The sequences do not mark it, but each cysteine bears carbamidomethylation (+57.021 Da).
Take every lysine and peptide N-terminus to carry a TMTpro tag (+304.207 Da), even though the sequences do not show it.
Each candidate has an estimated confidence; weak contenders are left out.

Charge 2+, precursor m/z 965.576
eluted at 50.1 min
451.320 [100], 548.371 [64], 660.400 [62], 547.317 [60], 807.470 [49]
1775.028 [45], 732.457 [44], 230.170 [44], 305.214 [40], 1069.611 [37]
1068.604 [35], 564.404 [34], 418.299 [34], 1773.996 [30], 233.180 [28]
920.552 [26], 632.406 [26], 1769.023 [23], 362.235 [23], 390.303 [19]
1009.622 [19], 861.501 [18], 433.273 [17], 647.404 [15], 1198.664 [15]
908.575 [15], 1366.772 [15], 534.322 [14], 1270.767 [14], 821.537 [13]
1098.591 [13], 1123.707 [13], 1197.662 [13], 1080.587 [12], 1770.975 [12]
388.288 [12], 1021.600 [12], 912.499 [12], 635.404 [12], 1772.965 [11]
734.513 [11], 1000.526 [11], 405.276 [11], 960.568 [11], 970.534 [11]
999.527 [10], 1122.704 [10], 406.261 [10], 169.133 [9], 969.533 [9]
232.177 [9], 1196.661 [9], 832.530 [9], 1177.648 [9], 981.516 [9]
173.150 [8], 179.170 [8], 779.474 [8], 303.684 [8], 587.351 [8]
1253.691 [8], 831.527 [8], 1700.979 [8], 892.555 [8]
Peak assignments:
  451.320 y1 +K
  564.404 y2 +I
  734.513 y4 +GL
  821.537 y5 +S
  908.575 y6 +S
  1009.622 y7 +T
  1122.704 y8 +L
  362.235 b1 +G
  433.273 b2 +A
  547.317 b3 +N
  660.400 b4 +I
  807.470 b5 +F
  920.552 b6 +L
  1021.600 b7 +T
  1177.648 b9-18
  405.276 a2
  632.406 a4
  779.474 a5
  892.555 a6
  305.214 intact tag
  1123.707 y8 iso1
Matches:
1. GANIFLTSSGLIK picked at isotope +1 | moderate, 80%

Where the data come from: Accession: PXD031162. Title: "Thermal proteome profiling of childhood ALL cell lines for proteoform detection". organism=Homo sapiens. The digest was prepared with trypsin. The instrument in this experiment was Q Exactive HF; ions were fragmented by HCD.